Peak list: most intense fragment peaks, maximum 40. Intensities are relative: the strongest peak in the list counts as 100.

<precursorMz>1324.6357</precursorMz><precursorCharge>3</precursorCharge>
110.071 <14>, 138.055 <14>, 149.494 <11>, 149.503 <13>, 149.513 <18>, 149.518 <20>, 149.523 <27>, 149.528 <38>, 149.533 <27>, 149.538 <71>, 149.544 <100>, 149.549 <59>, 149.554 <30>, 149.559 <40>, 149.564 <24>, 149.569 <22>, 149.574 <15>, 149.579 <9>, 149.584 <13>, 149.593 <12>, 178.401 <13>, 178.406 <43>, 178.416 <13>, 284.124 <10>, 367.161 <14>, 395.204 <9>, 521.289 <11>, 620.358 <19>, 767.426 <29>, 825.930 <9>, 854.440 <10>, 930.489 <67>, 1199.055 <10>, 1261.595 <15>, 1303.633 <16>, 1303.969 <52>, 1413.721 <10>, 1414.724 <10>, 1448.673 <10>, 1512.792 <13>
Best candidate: [+304.2071]-SEVFYPGETVVHGPGEATAVEWGPNTWM[+15.9949]VEYGR
Confidence: about even, 60%
Also possible: something else, about even, 40%
Annotated peaks:
- 110.07: imm(H)
- 395.20: y3+
- 521.29: b2+
- 620.36: b3+
- 767.43: b4+
- 930.49: b5+
- 1261.60: y11-CH4SO+
- 1413.72: b10+
- 1414.72: b10+ M+1
- 1512.79: b11+

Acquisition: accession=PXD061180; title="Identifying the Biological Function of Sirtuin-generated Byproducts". The sample derives from Homo sapiens. Recorded for this sample: strain: HCT116; material: cell lysate; extract: soluble fraction after 48-58 °C heat gradient; multiplexed treatments: water control, O-acetyl-ADP-ribose, ADP-ribose, nicotinamide, NAD, AMP (1 mM each). The digestion used trypsin. Mass spectrometer: Orbitrap Fusion Lumos. Fragmentation method: HCD.